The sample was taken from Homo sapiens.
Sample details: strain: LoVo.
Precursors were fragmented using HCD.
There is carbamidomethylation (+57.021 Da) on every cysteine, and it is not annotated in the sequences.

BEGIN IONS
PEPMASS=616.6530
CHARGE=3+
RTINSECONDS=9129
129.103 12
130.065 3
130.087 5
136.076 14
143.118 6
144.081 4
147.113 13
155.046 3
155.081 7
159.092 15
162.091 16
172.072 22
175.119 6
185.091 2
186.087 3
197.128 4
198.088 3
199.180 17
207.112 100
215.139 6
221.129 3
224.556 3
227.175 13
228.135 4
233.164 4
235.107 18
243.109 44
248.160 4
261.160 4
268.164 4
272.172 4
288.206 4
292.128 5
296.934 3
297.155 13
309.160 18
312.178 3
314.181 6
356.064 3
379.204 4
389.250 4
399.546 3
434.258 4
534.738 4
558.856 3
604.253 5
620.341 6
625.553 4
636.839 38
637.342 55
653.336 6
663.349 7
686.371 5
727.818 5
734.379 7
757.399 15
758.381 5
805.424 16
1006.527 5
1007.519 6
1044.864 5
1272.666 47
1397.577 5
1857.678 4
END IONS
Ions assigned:
147.113: y1
248.160: y2
434.258: y4
620.341: y5
757.399: y6
379.204: y6²⁺
1272.666: y11
636.839: y11²⁺
686.371: y12²⁺
235.107: b2
292.128: b3
129.103: y1-H2O
130.087: y1-NH3
207.112: a2
155.081: PG internal
172.072: GN internal
186.087: NA internal
197.128: VP internal
215.139: LT internal
243.109: GNA internal
268.164: AVP internal
653.336: PGLTFH internal
159.092: W immonium
637.342: y11²⁺ M+1
Suggested sequence: SFGNAVPGLTFHWSVTK
Certainty: 0.99
Mods: none; Formula: C87H126N22O23; Monoisotopic mass: 1846.9366 Da; Bond coverage: 9 of 16; Organism: Homo sapiens